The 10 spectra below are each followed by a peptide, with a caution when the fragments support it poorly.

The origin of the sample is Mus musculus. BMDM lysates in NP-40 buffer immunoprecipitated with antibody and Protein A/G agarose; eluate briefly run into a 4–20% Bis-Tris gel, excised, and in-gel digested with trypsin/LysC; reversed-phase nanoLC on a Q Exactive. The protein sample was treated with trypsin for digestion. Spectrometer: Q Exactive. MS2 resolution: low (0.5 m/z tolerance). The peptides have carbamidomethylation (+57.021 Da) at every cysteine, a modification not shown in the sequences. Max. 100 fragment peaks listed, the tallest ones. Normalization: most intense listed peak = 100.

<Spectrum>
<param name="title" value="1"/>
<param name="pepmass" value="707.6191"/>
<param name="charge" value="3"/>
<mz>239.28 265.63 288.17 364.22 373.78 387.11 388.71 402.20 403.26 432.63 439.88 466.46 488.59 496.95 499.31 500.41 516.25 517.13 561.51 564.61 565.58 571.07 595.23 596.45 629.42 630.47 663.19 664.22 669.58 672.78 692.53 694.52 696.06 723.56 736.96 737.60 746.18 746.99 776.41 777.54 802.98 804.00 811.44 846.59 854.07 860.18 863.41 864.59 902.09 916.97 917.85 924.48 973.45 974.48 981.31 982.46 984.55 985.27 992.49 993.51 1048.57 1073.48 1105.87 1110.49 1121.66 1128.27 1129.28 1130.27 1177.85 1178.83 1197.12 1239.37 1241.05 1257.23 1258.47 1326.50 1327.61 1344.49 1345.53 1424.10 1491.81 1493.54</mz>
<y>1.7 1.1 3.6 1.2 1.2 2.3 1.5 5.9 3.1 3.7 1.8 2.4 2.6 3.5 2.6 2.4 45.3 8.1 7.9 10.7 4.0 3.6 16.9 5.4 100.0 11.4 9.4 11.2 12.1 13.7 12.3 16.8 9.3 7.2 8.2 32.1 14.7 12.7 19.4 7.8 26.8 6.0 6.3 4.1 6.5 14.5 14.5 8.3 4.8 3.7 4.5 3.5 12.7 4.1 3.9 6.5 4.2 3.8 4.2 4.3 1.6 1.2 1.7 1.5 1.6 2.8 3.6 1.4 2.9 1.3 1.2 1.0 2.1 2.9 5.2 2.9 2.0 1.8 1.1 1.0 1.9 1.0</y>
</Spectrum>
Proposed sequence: AESEAECASSSHEDMPVER
Certainty: probable
Close rivals: none in contention
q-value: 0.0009
Order taken from the database: A1-S3, E4-C7, A8-M15, V17-R19
Labelled peaks: 288.17 [b3], 664.22 [y12-18^2 or y12-17^2], 672.78 [y12^2], 736.96 [b14-18^2], 746.18 [y6 or b14^2], 811.44 [b15^2], 860.18 [b16^2]

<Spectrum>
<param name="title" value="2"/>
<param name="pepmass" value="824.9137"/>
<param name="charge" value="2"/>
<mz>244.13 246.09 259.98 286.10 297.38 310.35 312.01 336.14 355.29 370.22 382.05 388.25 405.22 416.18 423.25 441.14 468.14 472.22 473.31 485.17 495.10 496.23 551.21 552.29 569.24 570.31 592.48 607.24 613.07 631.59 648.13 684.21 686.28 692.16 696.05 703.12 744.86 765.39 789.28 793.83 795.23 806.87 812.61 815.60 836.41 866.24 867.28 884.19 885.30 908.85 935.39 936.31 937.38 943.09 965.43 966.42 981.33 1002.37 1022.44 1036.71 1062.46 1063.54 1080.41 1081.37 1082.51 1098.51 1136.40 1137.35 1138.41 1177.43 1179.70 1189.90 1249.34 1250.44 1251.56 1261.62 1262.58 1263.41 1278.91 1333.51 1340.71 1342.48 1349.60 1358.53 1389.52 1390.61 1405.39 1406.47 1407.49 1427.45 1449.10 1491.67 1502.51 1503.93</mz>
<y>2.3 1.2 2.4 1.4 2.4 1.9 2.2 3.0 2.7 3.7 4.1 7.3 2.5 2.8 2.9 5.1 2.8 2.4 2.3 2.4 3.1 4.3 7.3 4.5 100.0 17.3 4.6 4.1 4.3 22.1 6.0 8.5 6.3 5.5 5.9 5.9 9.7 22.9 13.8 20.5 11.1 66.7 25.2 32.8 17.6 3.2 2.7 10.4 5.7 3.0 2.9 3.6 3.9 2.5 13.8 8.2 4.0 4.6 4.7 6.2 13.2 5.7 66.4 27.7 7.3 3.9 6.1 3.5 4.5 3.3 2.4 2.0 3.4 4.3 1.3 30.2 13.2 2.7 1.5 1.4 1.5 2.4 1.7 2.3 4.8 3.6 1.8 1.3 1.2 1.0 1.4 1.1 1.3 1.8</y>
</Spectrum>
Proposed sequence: GSDQPQAEAPVPPDLK
Certainty: secure
Close rivals: none in contention
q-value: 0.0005
Order taken from the database: G1-D3, P13-D14, L15-K16
Labelled peaks: 259.98 [b3], 468.14 [b5-17], 472.22 [y4], 485.17 [b5], 551.21 [y5-18], 569.24 [y5], 570.31 [y5 M+1], 613.07 [b6], 631.59 [y12^2], 684.21 [b7], 765.39 [y7], 795.23 [b8-18], 815.60 [parent-18^2], 836.41 [y8], 866.24 [b9-18], 884.19 [b9], 885.30 [b9 M+1], 965.43 [y9], 966.42 [y9 M+1], 981.33 [b10], 1062.46 [b11-18], 1080.41 [b11], 1081.37 [b11 M+1], 1177.43 [b12], 1261.62 [y12], 1262.58 [y12 M+1], 1389.52 [b14], 1390.61 [b14 M+1]

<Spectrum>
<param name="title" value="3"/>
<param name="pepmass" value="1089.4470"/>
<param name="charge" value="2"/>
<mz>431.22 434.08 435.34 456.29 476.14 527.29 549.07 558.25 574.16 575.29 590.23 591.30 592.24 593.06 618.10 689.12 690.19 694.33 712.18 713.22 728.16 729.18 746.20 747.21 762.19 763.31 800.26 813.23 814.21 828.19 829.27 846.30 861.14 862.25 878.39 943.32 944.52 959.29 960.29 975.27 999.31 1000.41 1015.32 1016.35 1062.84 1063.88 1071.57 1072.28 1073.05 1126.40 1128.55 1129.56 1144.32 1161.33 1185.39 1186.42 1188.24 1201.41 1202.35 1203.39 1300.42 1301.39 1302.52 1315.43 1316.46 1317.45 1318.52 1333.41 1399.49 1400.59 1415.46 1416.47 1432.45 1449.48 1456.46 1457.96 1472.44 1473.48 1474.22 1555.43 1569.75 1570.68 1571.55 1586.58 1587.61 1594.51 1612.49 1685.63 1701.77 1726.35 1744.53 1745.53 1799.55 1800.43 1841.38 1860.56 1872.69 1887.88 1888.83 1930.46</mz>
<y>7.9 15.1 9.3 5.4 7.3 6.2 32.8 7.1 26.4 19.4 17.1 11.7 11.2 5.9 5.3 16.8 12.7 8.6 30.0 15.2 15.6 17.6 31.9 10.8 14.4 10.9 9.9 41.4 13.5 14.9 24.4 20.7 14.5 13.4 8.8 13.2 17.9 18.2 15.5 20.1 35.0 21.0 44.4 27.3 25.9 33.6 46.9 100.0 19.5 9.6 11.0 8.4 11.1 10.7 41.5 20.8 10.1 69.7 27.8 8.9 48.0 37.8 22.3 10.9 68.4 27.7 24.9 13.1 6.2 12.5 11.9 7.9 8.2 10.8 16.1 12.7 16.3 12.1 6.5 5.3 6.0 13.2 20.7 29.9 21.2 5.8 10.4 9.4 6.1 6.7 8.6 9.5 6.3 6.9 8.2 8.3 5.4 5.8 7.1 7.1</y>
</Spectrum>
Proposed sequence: MDDGTQTLPM(ox)PPDNNGTDDK
Certainty: uncertain
Close rivals: M(ox)DDGTQTLPMPPDNNGTDDK (outside chance)
Positional isomers that this scan does not fully resolve.
Labelled peaks under the best match: 746.20 [y7-17], 747.21 [y7-17 M+1], 861.14 [y8-17], 878.39 [y8], 959.29 [b9], 975.27 [y9], 1072.28 [y10], 1185.39 [b11-18], 1300.42 [b12], 1301.39 [b12 M+1], 1316.46 [y12], 1317.45 [y12 M+1], 1415.46 [b13], 1416.47 [b13 M+1], 1799.55 [y17-17], 1800.43 [y17-17 M+1]

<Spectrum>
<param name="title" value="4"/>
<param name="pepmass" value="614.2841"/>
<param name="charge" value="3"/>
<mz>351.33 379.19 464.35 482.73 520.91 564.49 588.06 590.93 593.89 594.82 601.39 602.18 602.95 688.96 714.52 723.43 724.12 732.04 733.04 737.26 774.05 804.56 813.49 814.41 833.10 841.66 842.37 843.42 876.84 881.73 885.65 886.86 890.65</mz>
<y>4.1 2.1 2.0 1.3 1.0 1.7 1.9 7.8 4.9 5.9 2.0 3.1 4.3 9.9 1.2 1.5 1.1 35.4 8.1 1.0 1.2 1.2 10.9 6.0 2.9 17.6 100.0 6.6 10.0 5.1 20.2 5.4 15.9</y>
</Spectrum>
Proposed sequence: ASGYTFSSYWMNWIK
Certainty: probable
Close rivals: none in contention
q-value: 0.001
Order taken from the database: T5-K15
Labelled peaks: 379.19 [b4], 732.04 [y11^2], 813.49 [y12^2], 833.10 [y13-18^2], 842.37 [y13^2], 876.84 [y14-18^2 or y14-17^2], 885.65 [y14^2]

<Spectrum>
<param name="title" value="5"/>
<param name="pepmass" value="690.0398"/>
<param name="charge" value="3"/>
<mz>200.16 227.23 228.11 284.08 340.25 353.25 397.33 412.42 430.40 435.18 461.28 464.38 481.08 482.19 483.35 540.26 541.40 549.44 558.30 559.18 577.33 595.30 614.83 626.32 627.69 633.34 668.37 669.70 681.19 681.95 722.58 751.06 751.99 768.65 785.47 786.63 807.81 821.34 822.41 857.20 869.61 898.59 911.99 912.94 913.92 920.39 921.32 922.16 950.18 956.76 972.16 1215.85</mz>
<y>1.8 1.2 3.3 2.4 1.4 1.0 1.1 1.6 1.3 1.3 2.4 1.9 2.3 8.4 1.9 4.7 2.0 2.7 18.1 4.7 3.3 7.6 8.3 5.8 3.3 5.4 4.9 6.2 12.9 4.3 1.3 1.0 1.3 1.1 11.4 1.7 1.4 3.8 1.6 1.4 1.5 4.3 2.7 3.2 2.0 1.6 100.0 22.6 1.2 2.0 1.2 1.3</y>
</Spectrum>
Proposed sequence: LIESDLNSKFQSGLFKNK
Certainty: probable
Close rivals: none in contention
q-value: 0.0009
Order taken from the database: E3-D5, L6-N7, S8-K18
Labelled peaks: 540.26 [b5-18], 541.40 [b5-18 M+1], 558.30 [b5], 559.18 [b5 M+1], 614.83 [y16^3], 633.34 [y11-18^2], 785.47 [b7], 786.63 [b7 M+1], 921.32 [y8 or y16^2]

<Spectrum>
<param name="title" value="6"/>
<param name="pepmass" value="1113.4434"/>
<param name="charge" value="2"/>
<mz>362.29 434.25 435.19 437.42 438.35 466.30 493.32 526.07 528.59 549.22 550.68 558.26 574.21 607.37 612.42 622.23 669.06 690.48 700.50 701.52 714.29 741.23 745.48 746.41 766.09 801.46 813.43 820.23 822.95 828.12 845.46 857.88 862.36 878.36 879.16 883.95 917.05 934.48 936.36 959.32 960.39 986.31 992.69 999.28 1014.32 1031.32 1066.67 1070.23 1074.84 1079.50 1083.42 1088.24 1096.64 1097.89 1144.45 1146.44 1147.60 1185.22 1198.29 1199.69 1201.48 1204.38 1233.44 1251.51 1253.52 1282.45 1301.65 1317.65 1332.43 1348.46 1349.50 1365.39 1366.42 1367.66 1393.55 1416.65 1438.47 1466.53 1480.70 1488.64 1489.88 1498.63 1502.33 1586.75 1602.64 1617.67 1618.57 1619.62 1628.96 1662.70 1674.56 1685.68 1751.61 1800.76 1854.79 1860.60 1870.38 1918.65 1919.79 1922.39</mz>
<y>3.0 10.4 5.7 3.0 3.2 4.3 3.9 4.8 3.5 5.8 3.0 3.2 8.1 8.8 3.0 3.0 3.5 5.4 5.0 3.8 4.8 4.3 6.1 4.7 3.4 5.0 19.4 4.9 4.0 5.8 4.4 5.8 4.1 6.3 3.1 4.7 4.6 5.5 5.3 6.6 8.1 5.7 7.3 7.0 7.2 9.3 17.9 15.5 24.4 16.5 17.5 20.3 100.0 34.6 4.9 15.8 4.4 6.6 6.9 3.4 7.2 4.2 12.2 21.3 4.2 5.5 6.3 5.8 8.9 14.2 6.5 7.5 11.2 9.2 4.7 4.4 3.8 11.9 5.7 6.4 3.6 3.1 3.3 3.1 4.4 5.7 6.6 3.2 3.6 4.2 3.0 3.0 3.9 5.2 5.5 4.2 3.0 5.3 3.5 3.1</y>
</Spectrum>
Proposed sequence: M(ox)CTVVYFDDCM(ox)SIHQCK
Certainty: probable
Close rivals: M(ox)CTVVYFDDCMSIH(ox)QCK (outside chance)
Positional isomers that this scan does not fully resolve.
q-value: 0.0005
Order taken from the database: M1-V5, Y6-D9, C10-K17
Labelled peaks under the best match: 607.37 [b5], 960.39 [b15^2 or y15^2], 1014.32 [b8-18], 1079.50 [y8], 1438.47 [y11-18], 1602.64 [y12-17], 1800.76 [y14-17]

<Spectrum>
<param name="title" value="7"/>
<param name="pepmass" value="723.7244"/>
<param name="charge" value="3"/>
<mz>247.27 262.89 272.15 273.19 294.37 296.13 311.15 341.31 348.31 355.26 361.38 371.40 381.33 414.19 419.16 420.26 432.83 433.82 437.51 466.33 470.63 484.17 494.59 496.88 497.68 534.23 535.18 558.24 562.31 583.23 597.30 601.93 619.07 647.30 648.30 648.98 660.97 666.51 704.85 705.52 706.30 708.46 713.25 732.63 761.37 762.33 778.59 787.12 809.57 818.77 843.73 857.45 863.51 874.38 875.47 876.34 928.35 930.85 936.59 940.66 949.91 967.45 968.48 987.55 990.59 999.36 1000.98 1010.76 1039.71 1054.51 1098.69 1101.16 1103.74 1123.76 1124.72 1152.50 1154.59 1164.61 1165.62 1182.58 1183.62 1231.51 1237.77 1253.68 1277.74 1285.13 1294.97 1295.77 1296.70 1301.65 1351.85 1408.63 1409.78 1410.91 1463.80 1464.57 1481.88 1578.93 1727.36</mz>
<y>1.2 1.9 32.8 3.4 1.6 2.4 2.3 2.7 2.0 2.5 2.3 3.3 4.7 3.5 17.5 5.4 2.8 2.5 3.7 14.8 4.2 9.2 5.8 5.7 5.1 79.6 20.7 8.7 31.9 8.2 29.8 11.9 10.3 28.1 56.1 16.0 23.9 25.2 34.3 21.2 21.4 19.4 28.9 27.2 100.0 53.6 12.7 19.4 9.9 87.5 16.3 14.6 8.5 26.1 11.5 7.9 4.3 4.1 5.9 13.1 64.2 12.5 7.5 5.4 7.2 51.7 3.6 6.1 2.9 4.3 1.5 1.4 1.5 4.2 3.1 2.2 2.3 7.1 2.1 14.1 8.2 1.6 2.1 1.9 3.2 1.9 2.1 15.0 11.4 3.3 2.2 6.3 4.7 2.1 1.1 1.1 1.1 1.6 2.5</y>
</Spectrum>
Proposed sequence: ATPTLLEQLSQLLNIDM(ox)PR
Certainty: secure
Close rivals: none in contention
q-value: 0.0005
Order taken from the database: A1-T2, P3-L5, E7-L9, P18-R19
Labelled peaks: 272.15 [y2], 381.33 [y6^2], 419.16 [y3], 420.26 [y3 M+1], 466.33 [b5-18], 484.17 [b5 or b9^2], 534.23 [y4], 535.18 [y4 M+1], 558.24 [y9^2], 597.30 [b6], 601.93 [y10^2], 647.30 [y5], 648.30 [b12^2], 704.85 [b13^2], 708.46 [b7-18], 761.37 [y6], 762.33 [y6 M+1], 787.12 [y13^2], 809.57 [b15-18^2], 818.77 [b15^2], 843.73 [y14^2], 857.45 [y7-17], 874.38 [y7], 875.47 [y7 M+1], 940.66 [b17-18^2], 949.91 [b17^2], 967.45 [b9], 968.48 [b9 M+1], 987.55 [y8], 999.36 [y17^2], 1054.51 [b10], 1164.61 [b11-18], 1182.58 [b11], 1183.62 [b11 M+1], 1277.74 [b12-18], 1295.77 [b12], 1296.70 [b12 M+1]

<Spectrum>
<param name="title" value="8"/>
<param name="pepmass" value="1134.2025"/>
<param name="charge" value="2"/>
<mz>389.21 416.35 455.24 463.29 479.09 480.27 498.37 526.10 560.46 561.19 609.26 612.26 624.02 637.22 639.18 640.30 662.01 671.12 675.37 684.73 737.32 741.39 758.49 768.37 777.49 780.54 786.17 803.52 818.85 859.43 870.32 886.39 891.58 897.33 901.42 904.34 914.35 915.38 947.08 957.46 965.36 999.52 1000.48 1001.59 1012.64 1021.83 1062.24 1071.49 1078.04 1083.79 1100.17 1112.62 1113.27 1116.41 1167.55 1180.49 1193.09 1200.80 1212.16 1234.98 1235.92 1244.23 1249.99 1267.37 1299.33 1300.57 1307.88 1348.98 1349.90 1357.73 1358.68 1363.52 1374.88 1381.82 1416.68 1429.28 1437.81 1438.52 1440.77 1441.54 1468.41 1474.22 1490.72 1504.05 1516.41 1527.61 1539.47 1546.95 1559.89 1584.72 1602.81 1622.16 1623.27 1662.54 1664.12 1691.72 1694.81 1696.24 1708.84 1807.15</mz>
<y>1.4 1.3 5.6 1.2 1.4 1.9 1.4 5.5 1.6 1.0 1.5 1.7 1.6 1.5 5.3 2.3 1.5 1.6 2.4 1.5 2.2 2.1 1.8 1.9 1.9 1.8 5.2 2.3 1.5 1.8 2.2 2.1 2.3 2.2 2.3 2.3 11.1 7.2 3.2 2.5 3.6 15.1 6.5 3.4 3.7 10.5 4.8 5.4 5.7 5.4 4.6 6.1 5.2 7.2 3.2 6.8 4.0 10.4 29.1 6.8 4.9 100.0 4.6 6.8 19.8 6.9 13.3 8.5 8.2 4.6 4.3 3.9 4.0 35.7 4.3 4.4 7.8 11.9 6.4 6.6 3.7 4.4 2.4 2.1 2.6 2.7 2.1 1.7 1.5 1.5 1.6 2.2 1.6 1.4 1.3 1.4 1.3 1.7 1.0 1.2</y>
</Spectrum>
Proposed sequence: RLLTAAPFELRLSLVSLLVR
Certainty: probable
Close rivals: none in contention
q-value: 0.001
Order taken from the database: R1-F8, E9-L10, R11-L12, S13-R20
Labelled peaks: 870.32 [b8], 886.39 [y8], 999.52 [b9 or y9], 1112.62 [b10], 1381.82 [b12]

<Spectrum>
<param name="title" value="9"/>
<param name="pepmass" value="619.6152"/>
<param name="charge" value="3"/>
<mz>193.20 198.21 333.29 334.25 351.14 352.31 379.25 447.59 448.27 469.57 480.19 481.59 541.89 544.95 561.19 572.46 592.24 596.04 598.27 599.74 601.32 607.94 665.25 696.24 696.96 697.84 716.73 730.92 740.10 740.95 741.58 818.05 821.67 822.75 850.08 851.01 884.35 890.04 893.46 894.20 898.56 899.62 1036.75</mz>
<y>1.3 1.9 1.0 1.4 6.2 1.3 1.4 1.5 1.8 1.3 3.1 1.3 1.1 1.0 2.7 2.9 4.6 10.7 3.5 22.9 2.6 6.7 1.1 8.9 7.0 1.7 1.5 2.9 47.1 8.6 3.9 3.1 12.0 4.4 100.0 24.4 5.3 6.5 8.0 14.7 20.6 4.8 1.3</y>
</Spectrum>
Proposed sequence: ASGYTFSSYWM(ox)NWIK
Certainty: probable
Close rivals: none in contention
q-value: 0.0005
Order taken from the database: A1-S2, F6-S7, S8-Y9, W10-K15
Labelled peaks: 351.14 [a4], 480.19 [b5], 572.46 [y8^2], 696.24 [b7-18], 730.92 [y11-18^2], 740.10 [y11^2], 821.67 [y12^2], 850.08 [y13^2], 884.35 [y14-18^2], 893.46 [y6]

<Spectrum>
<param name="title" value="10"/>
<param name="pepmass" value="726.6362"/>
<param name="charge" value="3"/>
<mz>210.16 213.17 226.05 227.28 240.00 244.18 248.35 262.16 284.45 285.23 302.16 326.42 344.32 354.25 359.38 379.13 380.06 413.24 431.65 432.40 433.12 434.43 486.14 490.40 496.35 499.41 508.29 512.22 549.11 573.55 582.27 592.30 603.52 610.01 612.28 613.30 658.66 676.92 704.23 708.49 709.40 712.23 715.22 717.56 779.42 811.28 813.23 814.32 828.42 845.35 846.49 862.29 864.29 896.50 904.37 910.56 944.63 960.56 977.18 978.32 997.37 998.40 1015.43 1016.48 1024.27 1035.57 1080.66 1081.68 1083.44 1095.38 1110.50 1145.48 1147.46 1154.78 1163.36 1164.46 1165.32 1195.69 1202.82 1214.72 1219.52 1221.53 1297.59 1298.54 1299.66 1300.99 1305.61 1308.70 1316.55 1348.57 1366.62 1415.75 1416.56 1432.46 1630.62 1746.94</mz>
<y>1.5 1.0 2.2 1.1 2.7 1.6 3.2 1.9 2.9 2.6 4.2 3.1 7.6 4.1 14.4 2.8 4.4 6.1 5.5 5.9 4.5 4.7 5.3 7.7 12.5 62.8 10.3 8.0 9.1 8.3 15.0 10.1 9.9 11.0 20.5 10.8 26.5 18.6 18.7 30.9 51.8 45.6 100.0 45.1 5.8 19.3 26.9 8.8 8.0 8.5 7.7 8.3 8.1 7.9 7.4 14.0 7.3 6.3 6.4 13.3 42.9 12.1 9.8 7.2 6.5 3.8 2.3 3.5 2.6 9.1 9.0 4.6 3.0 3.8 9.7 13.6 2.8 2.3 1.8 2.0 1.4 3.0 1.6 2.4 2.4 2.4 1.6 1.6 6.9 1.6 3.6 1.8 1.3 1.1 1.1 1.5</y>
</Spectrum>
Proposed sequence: MDDGTQTLPM(ox)PPDNNGTDDK
Certainty: probable
Close rivals: none in contention
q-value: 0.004
Order taken from the database: D2-T7, M10-D13, N14-D18, D19-K20
Labelled peaks: 262.16 [y2], 610.01 [y11^2], 658.66 [y12^2], 708.49 [b13^2], 715.22 [y13^2], 813.23 [b15-18^2], 845.35 [b8-17], 862.29 [b8], 1024.27 [y19^2], 1219.52 [y11], 1298.54 [y12-18], 1316.55 [y12]